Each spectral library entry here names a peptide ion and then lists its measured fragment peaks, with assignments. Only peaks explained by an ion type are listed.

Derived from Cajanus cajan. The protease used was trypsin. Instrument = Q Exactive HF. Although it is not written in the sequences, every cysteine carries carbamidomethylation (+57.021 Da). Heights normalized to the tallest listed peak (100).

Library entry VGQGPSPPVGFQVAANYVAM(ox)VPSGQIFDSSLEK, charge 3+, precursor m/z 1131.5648
<p m="136.0757" h="4"/> <imm Y>
<p m="186.0875" h="5"/> <int(GQ)>
<p m="219.0793" h="8"/> <int(AM(ox))>
<p m="254.1500" h="2"/> <int(PVG)>
<p m="257.1240" h="3"/> <int(AAN)>
<p m="318.1480" h="3"/> <int(VAM(ox))>
<p m="342.1769" h="3"/> <b_4>
<p m="370.1724" h="4"/> <int(QGPS)>
<p m="483.2564" h="4"/> <int(PSGQI)>
<p m="508.2514" h="9"/> <b_6-H2O>
<p m="526.2617" h="12"/> <b_6>
<p m="563.3046" h="9"/> <y_5>
<p m="626.3299" h="11"/> <int(PPVGFQ)>
<p m="654.3295" h="3"/> <y_12²⁺>
<p m="678.3289" h="8"/> <y_6>
<p m="819.4365" h="12"/> <b_9>
<p m="825.3978" h="16"/> <y_7>
<p m="938.4884" h="7"/> <y_8>
<p m="1023.5345" h="8"/> <b_11>
<p m="1066.5446" h="3"/> <y_9>
<p m="1123.5625" h="10"/> <y_10>
<p m="1151.5853" h="9"/> <b_12>
<p m="1210.5969" h="8"/> <y_11>
<p m="1250.6478" h="11"/> <b_13>
<p m="1289.6311" h="8"/> <y_12-H2O>
<p m="1307.6472" h="100"/> <y_12>
<p m="1321.6857" h="10"/> <b_14>
<p m="1328.6553" h="3"/> <y_25-NH3²⁺>
<p m="1375.6962" h="3"/> <b_15-NH3>
<p m="1406.7142" h="11"/> <y_13>
<p m="1560.7972" h="8"/> <y_15-CH4SO>
<p m="1624.7860" h="4"/> <y_15>
Match probability: 99%

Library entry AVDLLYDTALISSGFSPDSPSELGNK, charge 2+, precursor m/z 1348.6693
<p m="143.1179" h="8"/> <a_2>
<p m="286.1397" h="59"/> <b_3>
<p m="318.1780" h="23"/> <y_3>
<p m="342.2014" h="12"/> <int(DLL)>
<p m="371.2291" h="13"/> <a_4>
<p m="399.2232" h="38"/> <b_4>
<p m="401.2021" h="7"/> <int(DTAL)>
<p m="427.2189" h="8"/> <int(PSEL)>
<p m="431.2617" h="27"/> <y_4>
<p m="505.2664" h="7"/> <int(DLLY)>
<p m="512.3080" h="33"/> <b_5>
<p m="675.3746" h="12"/> <b_6>
<p m="727.3636" h="7"/> <y_7-NH3>
<p m="744.3895" h="81"/> <y_7>
<p m="831.4213" h="88"/> <y_8>
<p m="873.4313" h="11"/> <b_8-H2O>
<p m="944.4728" h="22"/> <b_9-H2O>
<p m="962.4829" h="29"/> <b_9>
<p m="1025.4888" h="7"/> <y_10-H2O>
<p m="1043.5015" h="100"/> <y_10>
<p m="1075.5643" h="12"/> <b_10>
<p m="1130.5294" h="45"/> <y_11>
<p m="1277.6078" h="8"/> <y_12>
<p m="1334.6227" h="30"/> <y_13>
<p m="1421.6528" h="42"/> <y_14>
<p m="1490.6713" h="8"/> <y_15-H2O>
<p m="1508.6891" h="76"/> <y_15>
<p m="1621.7739" h="36"/> <y_16>
<p m="1734.8488" h="24"/> <y_17>
<p m="1906.9380" h="7"/> <y_19>
Match probability: 99%

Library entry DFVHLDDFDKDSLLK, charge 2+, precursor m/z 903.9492
<p m="130.0860" h="8"/> <y_1-NH3>
<p m="147.1127" h="28"/> <y_1>
<p m="223.1554" h="24"/> <int(HL-CO)>
<p m="235.1078" h="62"/> <a_2>
<p m="237.1343" h="17"/> <int(VH)>
<p m="244.1289" h="8"/> <int(DK)>
<p m="251.1501" h="39"/> <int(HL)>
<p m="260.1965" h="37"/> <y_2>
<p m="263.1022" h="73"/> <b_2>
<p m="366.1768" h="16"/> <int(HLD)>
<p m="460.3124" h="31"/> <y_4>
<p m="471.2343" h="32"/> <a_4>
<p m="481.2044" h="8"/> <int(HLDD)>
<p m="499.2294" h="100"/> <b_4>
<p m="557.3268" h="8"/> <y_5-H2O>
<p m="575.3378" h="16"/> <y_5>
<p m="584.3184" h="8"/> <a_5>
<p m="612.3126" h="34"/> <b_5>
<p m="703.4357" h="38"/> <y_6>
<p m="717.8118" h="18"/> <b_12²⁺>
<p m="723.3664" h="55"/> <y_12²⁺>
<p m="727.3413" h="22"/> <b_6>
<p m="772.9006" h="7"/> <y_13²⁺>
<p m="842.3648" h="22"/> <b_7>
<p m="895.4370" h="8"/> <p-NH3²⁺>
<p m="965.5311" h="27"/> <y_8>
<p m="989.4349" h="8"/> <b_8>
<p m="1080.5549" h="24"/> <y_9>
<p m="1104.4635" h="22"/> <b_9>
<p m="1195.5831" h="76"/> <y_10>
<p m="1308.6658" h="64"/> <y_11>
<p m="1427.7218" h="8"/> <y_12-H2O>
<p m="1445.7286" h="32"/> <y_12>
Match probability: 99%